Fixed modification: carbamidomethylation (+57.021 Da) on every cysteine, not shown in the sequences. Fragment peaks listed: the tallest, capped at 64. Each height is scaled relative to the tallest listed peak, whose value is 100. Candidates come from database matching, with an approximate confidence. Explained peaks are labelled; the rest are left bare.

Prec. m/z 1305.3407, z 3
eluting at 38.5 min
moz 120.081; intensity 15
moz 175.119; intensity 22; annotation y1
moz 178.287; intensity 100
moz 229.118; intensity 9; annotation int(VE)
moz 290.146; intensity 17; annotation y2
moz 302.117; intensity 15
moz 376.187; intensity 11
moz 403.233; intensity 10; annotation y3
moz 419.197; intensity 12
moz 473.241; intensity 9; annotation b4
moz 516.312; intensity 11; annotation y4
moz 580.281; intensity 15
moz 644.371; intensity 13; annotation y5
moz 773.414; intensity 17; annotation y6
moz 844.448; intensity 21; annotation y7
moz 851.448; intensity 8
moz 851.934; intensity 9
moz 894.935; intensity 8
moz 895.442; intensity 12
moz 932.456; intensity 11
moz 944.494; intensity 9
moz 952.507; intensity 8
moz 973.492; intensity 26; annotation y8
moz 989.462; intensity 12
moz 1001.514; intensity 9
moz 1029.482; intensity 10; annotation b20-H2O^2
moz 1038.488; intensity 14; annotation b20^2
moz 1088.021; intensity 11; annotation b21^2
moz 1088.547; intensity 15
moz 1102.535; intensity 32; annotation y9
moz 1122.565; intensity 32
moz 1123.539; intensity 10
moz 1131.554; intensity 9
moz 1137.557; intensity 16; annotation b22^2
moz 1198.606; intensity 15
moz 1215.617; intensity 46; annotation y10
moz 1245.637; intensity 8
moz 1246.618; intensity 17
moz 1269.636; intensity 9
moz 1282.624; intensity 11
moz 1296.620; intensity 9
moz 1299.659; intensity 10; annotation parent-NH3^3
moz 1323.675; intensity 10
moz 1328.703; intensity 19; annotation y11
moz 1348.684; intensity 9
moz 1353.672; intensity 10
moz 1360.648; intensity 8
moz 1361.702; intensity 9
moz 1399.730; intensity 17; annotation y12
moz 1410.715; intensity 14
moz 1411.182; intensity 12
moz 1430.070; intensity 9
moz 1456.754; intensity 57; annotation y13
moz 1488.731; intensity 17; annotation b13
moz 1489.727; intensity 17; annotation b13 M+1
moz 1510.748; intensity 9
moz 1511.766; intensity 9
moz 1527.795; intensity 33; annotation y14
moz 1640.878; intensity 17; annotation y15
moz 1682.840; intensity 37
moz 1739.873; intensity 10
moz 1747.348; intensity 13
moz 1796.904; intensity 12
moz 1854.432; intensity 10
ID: LMVELSKSQDDEIGDGTTGVVVLAGALLEEAEQLLDR, probability 99%
Molecular formula: C167H281N43O62S; Precursor error: +3.2 ppm; Explained intensity: 45%; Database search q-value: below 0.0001

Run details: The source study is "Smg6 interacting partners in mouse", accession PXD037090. Sample species: Mus musculus. Protease for the digest: trypsin. Instrument and fragmentation method: LTQ Orbitrap Elite, HCD.